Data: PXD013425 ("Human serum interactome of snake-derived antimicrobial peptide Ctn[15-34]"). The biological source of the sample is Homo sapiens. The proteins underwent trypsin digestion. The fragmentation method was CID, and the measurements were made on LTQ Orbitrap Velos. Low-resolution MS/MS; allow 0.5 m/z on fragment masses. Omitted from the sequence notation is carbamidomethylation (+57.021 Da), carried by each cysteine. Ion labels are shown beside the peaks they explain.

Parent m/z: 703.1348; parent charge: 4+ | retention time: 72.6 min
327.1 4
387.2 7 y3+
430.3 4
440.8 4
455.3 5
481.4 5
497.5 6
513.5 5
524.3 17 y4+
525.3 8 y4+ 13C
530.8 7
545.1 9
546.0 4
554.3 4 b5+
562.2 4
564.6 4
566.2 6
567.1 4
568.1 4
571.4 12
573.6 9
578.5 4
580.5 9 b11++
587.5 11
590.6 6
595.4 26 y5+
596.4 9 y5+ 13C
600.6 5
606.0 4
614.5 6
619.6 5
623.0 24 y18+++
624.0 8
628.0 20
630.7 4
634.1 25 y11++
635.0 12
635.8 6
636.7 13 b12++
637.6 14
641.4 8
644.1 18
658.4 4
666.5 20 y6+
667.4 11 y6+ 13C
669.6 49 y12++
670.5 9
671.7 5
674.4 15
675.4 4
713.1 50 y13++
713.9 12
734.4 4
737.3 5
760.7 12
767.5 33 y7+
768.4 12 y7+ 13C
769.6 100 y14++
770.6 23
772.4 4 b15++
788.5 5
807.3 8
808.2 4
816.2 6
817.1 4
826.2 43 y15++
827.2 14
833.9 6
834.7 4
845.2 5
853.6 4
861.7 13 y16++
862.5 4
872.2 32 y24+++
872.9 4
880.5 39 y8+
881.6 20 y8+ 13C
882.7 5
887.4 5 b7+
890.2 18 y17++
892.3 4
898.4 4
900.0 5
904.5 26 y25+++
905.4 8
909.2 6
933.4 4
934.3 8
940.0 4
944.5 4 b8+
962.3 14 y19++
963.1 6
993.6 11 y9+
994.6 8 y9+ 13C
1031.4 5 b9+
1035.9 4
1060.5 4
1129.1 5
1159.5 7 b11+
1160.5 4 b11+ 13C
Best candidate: VPNDKWFGSGALLSASWILTAAHVLR 0.99
Cleavages seen: 19 of 25
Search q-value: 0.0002
Protein match: Isoform 2 of Mannan-binding lectin serine protease 1 (MASP1, P48740-2)
Protein positions: 475-500
Taxon: Homo sapiens
Stretches of unproven order: N3-K5, W6-F7, S16-W17, V24-R26